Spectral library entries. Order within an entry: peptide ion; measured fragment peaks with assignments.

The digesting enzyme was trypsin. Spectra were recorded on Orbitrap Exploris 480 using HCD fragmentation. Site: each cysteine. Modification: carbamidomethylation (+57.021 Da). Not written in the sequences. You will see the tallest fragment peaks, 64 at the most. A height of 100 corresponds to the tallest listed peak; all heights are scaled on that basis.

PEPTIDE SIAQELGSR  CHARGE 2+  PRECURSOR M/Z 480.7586
[101.071,2] "Q immonium",
[110.071,13],
[128.107,2],
[129.102,4],
[133.043,5],
[136.075,5],
[141.066,2],
[147.112,2],
[159.092,2],
[159.113,1],
[166.062,2],
[173.128,100] "a2",
[175.119,8] "y1",
[183.076,3],
[186.087,2],
[187.053,2],
[200.103,10] "int. AQ",
[200.138,3],
[201.123,33] "b2",
[204.080,7],
[232.074,1],
[250.118,3],
[251.149,2],
[257.124,3],
[258.108,1] "int. QE",
[262.151,1] "y2",
[272.160,5] "b3",
[289.186,2],
[319.172,11] "y3",
[329.146,3] "int. AQE",
[336.177,4] "y6-H2O(2+)",
[336.675,1],
[345.182,1] "y6(2+)",
[368.156,3],
[372.183,2],
[380.702,2] "y7(2+)",
[386.695,4],
[432.256,14] "y4",
[446.217,2],
[455.223,4],
[469.221,1],
[475.228,2],
[513.279,3],
[543.287,2] "y5-H2O",
[546.290,2],
[550.296,2],
[561.298,28] "y5",
[576.331,1],
[582.297,2],
[604.815,3],
[606.315,2],
[671.342,1] "y6-H2O",
[672.330,7] "y6-NH3",
[675.328,2],
[685.360,2],
[689.356,23] "y6",
[725.353,2],
[732.422,3],
[742.390,2] "y7-H2O",
[743.367,5] "y7-NH3",
[760.393,94] "y7",
[772.382,15],
[909.439,3],
[919.494,2]
Probability correct: 99%

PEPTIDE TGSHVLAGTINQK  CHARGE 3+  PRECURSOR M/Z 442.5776
[110.071,100] "H immonium",
[129.102,60] "y1-H2O",
[130.066,5],
[130.086,31] "y1-NH3",
[133.043,11],
[133.061,6],
[136.075,26],
[147.113,35] "y1",
[155.119,5],
[157.097,5],
[159.076,6] "b2",
[173.128,5],
[203.121,5],
[241.118,32],
[246.180,5],
[255.116,19],
[276.065,5],
[282.119,6] "int. GSH",
[284.164,14],
[301.127,13],
[350.135,5],
[354.157,8],
[355.167,6],
[362.163,22],
[366.689,6],
[372.169,15],
[382.834,30],
[387.518,5],
[389.215,15] "y3",
[392.167,11],
[396.676,7],
[400.162,9],
[409.246,6],
[428.181,10],
[448.186,5],
[454.185,60],
[478.206,7],
[481.227,8],
[482.236,18] "b5",
[483.226,6],
[499.206,11],
[502.299,10] "y4",
[505.221,5],
[509.225,20],
[519.215,11],
[523.737,8],
[524.270,6],
[573.750,7],
[580.774,9],
[581.263,11],
[587.747,5],
[595.310,24],
[603.347,5] "y5",
[630.792,5],
[660.368,16] "y6",
[680.780,20],
[712.337,6],
[723.362,6],
[731.398,11] "y7",
[732.389,7],
[748.316,5],
[753.267,5],
[883.353,5],
[886.438,11]
Probability correct: 99%

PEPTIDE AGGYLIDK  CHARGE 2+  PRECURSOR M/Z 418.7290
[101.071,20] "a2",
[102.055,11],
[104.053,8],
[110.071,17],
[120.081,27],
[129.066,28] "b2",
[129.102,100] "y1-H2O",
[130.086,31] "y1-NH3",
[136.039,9],
[136.075,42] "Y immonium",
[141.102,10],
[143.081,8],
[147.113,82] "y1",
[154.050,18],
[169.133,32],
[171.076,9],
[175.119,20],
[185.165,93],
[186.088,7] "b3",
[187.109,8],
[193.098,7],
[197.130,8],
[199.182,7],
[213.159,18],
[233.131,70],
[235.074,15],
[242.186,11],
[260.196,100],
[261.126,21],
[262.140,22] "y2",
[278.113,10] "int. GGY",
[316.114,15],
[332.167,8],
[334.175,9] "int. GYL",
[343.163,7],
[349.688,12],
[357.215,7] "y3-H2O",
[375.224,34] "y3",
[386.216,56],
[386.716,56],
[391.200,12] "int. GGYL",
[424.157,10],
[439.181,24],
[486.256,12],
[488.309,19] "y4",
[489.260,9],
[504.270,16],
[512.234,43],
[523.229,10],
[552.266,13],
[557.304,40] "b6-H2O",
[575.303,70],
[576.315,20],
[602.351,33],
[622.303,26],
[623.303,78],
[658.381,8],
[688.388,19],
[698.370,27],
[708.390,25] "y6",
[722.370,17],
[723.367,21],
[765.413,51] "y7",
[766.439,16]
Probability correct: 99%